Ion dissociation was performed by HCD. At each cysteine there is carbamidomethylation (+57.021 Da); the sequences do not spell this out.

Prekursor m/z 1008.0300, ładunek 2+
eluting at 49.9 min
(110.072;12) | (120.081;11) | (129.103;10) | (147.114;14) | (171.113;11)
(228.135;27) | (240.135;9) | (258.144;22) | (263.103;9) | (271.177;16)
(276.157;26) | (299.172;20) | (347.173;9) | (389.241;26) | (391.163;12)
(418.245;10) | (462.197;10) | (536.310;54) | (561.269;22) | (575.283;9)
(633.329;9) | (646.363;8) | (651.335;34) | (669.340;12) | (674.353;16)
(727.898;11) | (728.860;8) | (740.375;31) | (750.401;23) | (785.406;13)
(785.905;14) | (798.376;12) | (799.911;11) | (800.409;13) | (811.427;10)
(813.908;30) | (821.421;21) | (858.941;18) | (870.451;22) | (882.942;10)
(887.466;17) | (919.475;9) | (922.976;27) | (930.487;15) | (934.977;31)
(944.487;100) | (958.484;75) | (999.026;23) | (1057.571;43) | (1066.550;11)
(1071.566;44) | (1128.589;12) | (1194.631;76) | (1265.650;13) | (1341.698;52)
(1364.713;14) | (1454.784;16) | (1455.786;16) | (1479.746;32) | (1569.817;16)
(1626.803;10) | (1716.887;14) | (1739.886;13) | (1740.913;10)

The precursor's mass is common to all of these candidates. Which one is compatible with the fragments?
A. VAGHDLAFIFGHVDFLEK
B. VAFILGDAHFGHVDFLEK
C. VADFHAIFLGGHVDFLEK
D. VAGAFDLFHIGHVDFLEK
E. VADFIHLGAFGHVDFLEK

D - VAGAFDLFHIGHVDFLEK. b and y ions matched to peaks: 24 for A, 23 for B, 23 for C, 37 for D and 23 for E.

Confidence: 99%
Ions assigned:
147.114  y1
276.157  y2
389.241  y3
536.310  y4
651.335  y5
750.401  y6
887.466  y7
944.487  y8
1057.571  y9
1194.631  y10
1341.698  y11
1454.784  y12
727.898  y12++
1569.817  y13
785.406  y13++
1716.887  y14
858.941  y14++
922.976  y16++
171.113  b2
228.135  b3
299.172  b4
561.269  b6
674.353  b7
821.421  b8
958.484  b9
1071.566  b10
1128.589  b11
1265.650  b12
633.329  b12++
1364.713  b13
1479.746  b14
740.375  b14++
1626.803  b15
813.908  b15++
1739.886  b16
870.451  b16++
934.977  b17++
129.103  y1-H2O
258.144  y2-H2O
271.177  a4
930.487  a9
999.026  prec-H2O++
263.103  internal FD
347.173  internal AGAF
391.163  internal GAFD
110.072  immonium H
120.081  immonium F
785.905  y13++ 13C
1455.786  y12 13C